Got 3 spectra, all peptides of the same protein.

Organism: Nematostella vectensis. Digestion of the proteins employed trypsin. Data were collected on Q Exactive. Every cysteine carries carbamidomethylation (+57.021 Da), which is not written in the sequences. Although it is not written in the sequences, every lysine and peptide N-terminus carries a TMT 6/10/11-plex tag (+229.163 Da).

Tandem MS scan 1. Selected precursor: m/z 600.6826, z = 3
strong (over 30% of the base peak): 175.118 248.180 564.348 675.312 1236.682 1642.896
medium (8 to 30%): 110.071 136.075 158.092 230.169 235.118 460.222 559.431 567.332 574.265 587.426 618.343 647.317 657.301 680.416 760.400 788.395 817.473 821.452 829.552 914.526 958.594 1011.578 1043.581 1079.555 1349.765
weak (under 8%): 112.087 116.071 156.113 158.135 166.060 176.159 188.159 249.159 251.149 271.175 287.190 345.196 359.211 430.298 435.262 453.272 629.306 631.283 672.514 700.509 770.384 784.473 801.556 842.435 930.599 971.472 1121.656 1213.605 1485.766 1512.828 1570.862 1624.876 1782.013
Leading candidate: KLEEYDIYLR
Estimated confidence: 99%
Interpreted peaks:
1236.682	b6
175.118	y1
564.348	y4
136.075	imm(Y)
230.169	cleaved tag
1349.765	b7
958.594	b4
829.552	b3
559.431	a1
587.426	b1
158.092	y1-NH3
271.175	y2-NH3
930.599	a4
672.514	a2
1512.828	b8
801.556	a3
842.435	y6
1121.656	b5
112.087	imm(R-NH3)
1213.605	y9
971.472	y7
700.509	b2

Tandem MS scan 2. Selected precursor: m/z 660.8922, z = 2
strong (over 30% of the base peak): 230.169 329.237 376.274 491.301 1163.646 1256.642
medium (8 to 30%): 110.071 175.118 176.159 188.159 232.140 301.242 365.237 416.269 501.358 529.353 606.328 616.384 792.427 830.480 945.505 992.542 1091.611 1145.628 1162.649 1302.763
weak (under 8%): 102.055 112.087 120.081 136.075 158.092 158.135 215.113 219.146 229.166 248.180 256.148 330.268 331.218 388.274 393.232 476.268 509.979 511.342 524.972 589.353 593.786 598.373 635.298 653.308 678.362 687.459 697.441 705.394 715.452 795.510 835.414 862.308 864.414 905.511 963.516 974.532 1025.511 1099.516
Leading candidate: VSISVDDK
Estimated confidence: 99%
Interpreted peaks:
230.169	cleaved tag
376.274	y1
329.237	b1
491.301	y2
992.542	y7
416.269	b2
301.242	a1
945.505	b7
830.480	b6
792.427	y5
616.384	b4
529.353	b3
606.328	y3
501.358	a3
905.511	y6
715.452	b5
705.394	y4
697.441	b5-H2O
511.342	b3-H2O
388.274	a2
974.532	y7-H2O
598.373	b4-H2O
687.459	a5

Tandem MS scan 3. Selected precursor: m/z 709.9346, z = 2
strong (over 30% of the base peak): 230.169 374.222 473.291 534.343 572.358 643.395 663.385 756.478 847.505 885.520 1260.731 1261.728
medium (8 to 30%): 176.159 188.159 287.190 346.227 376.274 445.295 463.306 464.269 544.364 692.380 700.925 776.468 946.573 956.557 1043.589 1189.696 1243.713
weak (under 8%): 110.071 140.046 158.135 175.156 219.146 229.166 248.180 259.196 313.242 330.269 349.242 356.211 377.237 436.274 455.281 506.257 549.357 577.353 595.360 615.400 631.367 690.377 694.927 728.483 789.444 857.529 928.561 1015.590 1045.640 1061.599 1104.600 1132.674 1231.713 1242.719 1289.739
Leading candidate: GSVVALEASK
Estimated confidence: 99%
Interpreted peaks:
230.169	cleaved tag
572.358	b4
473.291	b3
643.395	b5
847.505	y6
534.343	y3
885.520	b7
756.478	b6
374.222	b2
663.385	y4
463.306	y2
776.468	y5
445.295	a3
946.573	y7
376.274	y1
956.557	b8
700.925	p-H2O++
287.190	b1
544.364	a4
346.227	a2
1043.589	b9
1045.640	y8
1132.674	y9
615.400	a5
259.196	a1
728.483	a6
857.529	a7
455.281	b3-H2O
928.561	y7-H2O
1015.590	a9
356.211	b2-H2O

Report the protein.
Fibronectin type-III domain-containing protein (NEMVEDRAFT_v1g245242, A7SH50).

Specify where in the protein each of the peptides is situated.
KLEEYDIYLR (19-28), GSVVALEASK (395-404), VSISVDDK (412-419).

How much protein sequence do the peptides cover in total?
The peptides cover 28 of the 453 residues, i.e. 6%.